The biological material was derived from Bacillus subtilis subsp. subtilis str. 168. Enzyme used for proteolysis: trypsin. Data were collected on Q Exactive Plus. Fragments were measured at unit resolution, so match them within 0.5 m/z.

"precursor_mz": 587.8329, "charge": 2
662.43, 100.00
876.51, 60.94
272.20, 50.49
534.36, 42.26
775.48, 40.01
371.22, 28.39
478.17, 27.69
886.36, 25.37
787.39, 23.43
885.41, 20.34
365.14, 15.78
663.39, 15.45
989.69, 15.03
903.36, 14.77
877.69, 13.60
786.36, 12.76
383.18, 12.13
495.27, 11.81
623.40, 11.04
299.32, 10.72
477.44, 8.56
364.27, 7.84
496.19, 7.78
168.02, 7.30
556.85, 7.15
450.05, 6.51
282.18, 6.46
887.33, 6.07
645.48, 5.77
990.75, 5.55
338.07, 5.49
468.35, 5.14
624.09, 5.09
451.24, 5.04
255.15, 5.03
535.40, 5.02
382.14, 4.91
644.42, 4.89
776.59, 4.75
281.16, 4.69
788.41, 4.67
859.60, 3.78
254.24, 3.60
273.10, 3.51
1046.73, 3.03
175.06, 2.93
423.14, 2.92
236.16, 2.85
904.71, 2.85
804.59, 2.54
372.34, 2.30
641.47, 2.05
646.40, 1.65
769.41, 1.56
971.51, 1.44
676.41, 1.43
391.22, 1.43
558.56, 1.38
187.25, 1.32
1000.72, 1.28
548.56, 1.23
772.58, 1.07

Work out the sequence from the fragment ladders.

The precursor's neutral mass is 1173.651 Da, given m/z 587.8329 and charge 2+.

y series from the C-terminal end, starting value H2O + H+ (19.018):
y1 175.06: +156.04 = R
y2 272.20: +97.14 = P
y3 371.22: +99.02 = V
y4 534.36: +163.14 = Y
y5 662.43: +128.07 = K/Q
y6 775.48: +113.05 = L/I
y7 876.51: +101.03 = T
y8 989.69: +113.18 = L/I
y9 1046.73: +57.04 = G
Step from the final y ion to the whole peptide (MH+): 127.93 = K/Q

b ions, from the N-terminus, starting at a proton (1.007):
b? 299.32: +298.31 = a gap (residues unknown)
b? 641.47: +342.15 = a gap, perhaps R + W
b? 804.59: +163.12 = Y
Whole peptide (MH+, less water) minus the last b ion: 352.06 = a gap (residues unknown)

The peptide in the match is QGITIQYVPR, at 1173.651 Da by calculation. The ladders do not distinguish L from I or K from Q.

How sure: 0.99
Ion assignments:
- y5, 662.43
- y7, 876.51
- y2, 272.20
- y4, 534.36
- y6, 775.48
- y3, 371.22
- b7-NH3, 787.39
- b8-H2O, 885.41
- y5 M+1, 663.39
- y8, 989.69
- y7 M+1, 877.69
- b7-H2O, 786.36
- b4-NH3, 383.18
- b5-H2O or y8^2+, 495.27
- b6-H2O, 623.40
- b3, 299.32
- b2-H2O, 168.02
- b3-NH3, 282.18
- y8 M+1, 990.75
- y2-NH3, 255.15
- y4 M+1, 535.40
- y5-H2O, 644.42
- y6 M+1, 776.59
- b3-H2O, 281.16
- b7-NH3 M+1, 788.41
- y7-NH3, 859.60
- y2-H2O, 254.24
- y9, 1046.73
- y1, 175.06
- b7, 804.59
- b6, 641.47